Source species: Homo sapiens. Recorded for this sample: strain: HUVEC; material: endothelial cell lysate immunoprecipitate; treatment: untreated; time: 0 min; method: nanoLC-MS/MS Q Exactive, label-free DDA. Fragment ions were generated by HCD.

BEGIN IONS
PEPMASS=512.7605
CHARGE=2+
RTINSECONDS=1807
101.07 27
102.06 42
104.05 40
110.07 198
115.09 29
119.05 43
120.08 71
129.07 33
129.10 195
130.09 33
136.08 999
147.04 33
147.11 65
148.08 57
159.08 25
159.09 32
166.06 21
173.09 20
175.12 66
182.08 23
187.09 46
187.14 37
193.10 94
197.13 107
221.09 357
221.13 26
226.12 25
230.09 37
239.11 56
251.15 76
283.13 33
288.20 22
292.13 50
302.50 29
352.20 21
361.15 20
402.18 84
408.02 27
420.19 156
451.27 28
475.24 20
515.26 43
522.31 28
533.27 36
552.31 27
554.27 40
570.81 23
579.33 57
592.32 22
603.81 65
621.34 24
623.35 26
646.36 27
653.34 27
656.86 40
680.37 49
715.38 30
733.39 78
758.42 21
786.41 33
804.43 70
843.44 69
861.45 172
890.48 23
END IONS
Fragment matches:
| m/z | ion |
|---|---|
| 182.08 | y1+ |
| 283.13 | y2+ |
| 420.19 | y3+ |
| 533.27 | y4+ |
| 646.36 | y5+ |
| 733.39 | y6+ |
| 804.43 | y7+ |
| 861.45 | y8+ |
| 221.09 | b2+ |
| 292.13 | b3+ |
| 843.44 | b8+ |
| 402.18 | y3-H2O+ |
| 515.26 | y4-H2O+ |
| 715.38 | y6-H2O+ |
| 786.41 | y7-H2O+ |
| 361.15 | b4-H2O+ |
| 193.10 | a2+ |
| 101.07 | int GA-CO |
| 129.07 | int GA |
| 159.08 | int AS |
| 239.11 | int HT |
| 251.15 | int LH |
| 352.20 | int LHT |
| 451.27 | int SLLH |
| 110.07 | H immonium |
| 136.08 | Y immonium |
Ranking:
1) YGASLLHTY [firm]
Modifications: none
Precursor mass error: +3.8 ppm
Cleavages seen: 8 of 8
From protein: Unconventional myosin-XVIIIa (MYO18A, Q92614)
Position in protein: 429-437
Species: Homo sapiens
Precursor neutral mass: 1023.506 Da
Order taken from the database: none